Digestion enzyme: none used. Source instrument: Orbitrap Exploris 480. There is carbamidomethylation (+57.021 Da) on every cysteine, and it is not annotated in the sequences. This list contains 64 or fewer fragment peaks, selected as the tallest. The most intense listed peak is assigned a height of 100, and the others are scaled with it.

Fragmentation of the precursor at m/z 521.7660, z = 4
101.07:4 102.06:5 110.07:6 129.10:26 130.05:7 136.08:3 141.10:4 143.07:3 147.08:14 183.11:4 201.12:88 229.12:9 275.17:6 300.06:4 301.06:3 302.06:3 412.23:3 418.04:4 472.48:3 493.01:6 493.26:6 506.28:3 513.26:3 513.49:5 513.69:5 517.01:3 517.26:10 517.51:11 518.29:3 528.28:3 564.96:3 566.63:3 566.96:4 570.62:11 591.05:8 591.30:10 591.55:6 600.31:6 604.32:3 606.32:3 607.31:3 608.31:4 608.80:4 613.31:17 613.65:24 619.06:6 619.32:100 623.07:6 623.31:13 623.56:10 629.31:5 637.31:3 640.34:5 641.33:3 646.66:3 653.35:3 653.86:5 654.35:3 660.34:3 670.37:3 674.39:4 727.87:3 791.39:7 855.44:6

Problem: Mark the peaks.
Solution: 147.08 = y1; 275.17 = y2; 412.23 = y3; 640.34 = y5; 606.32 = y9²⁺; 670.37 = y10²⁺; 727.87 = y11²⁺; 528.28 = y12³⁺; 566.63 = y13³⁺; 600.31 = y14³⁺; 619.32 = y15³⁺; 493.01 = y16⁴⁺; 229.12 = b2; 646.66 = b16³⁺; 130.05 = y1-NH3; 623.31 = y5-NH3; 201.12 = a2; 517.26 = prec-H2O⁴⁺; 517.51 = prec-NH3⁴⁺; 101.07 = Imm-Q; 102.06 = Imm-E; 110.07 = Imm-H; 493.26 = y16⁴⁺ M+1; 566.96 = y13³⁺ M+1

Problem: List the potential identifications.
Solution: DLGTDKDKEQWKEVHKQ
Posterior probability: 0.99